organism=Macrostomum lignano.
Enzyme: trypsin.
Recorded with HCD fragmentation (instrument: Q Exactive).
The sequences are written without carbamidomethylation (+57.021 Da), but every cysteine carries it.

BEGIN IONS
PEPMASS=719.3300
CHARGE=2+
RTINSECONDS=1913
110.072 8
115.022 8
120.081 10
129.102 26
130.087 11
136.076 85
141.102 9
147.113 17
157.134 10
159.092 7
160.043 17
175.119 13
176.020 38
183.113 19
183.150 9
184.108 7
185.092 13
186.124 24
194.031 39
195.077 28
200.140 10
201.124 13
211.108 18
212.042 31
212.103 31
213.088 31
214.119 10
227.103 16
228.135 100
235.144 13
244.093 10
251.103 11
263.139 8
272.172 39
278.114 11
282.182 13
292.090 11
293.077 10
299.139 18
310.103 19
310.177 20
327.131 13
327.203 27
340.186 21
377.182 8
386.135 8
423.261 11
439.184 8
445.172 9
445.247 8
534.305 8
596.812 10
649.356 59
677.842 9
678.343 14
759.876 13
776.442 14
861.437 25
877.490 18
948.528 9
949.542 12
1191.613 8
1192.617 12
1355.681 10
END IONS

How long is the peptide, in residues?
A total of 12 residues.

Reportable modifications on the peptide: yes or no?
No reportable modification.

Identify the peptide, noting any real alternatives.
1. NPDYSPDPELYK, near certain, 99%

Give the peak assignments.
y1 +K	147.113
y2 +Y	310.177
y3 +L	423.261
y5 +PE	649.356
y7 +PD	861.437
b2 +NP	212.103
b3 +D	327.131
y1-H2O	129.102
y1-NH3	130.087
b2-NH3	195.077
b3-NH3	310.103
a2	184.108
a3	299.139
PEL internal	340.186
PDPE internal	439.184
Imm-Y	136.076